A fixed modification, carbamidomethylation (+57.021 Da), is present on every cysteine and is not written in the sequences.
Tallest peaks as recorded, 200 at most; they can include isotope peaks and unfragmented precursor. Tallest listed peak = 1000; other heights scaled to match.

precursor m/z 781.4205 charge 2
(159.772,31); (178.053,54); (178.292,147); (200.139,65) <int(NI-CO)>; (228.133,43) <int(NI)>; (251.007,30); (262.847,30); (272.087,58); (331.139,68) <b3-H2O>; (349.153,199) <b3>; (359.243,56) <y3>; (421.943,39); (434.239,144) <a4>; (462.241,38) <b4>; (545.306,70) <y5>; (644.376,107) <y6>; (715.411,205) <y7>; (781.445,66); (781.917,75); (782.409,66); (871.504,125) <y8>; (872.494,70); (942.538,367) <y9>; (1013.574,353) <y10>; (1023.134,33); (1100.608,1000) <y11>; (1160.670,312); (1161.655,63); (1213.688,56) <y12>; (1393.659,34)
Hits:
1. FSNISAAK(+27.99)AVADAIR | very likely
PTMs: formylation on K8 | Formula: C68H112N20O22 | Theoretical neutral mass: 1560.8260 Da | Precursor error: +0.3 ppm | Backbone bonds with an ion: 9 of 14 | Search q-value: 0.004 | Organism: Mus musculus | Order not shown by the fragments: F1-N3, A11-D12, A13-R15

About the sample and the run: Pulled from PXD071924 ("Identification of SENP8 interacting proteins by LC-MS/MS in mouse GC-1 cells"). Species: Mus musculus. Sample conditions: strain: GC-1 spermatogonial cell line; material: cell lysate; genotype: Flag-SENP8 overexpression; extract: anti-Flag immunoprecipitation, in-gel digest. Digestion was done with trypsin. Source instrument: Orbitrap Fusion Lumos. Fragment m/z values are singly charged equivalents where a charge could be assigned, and as recorded otherwise.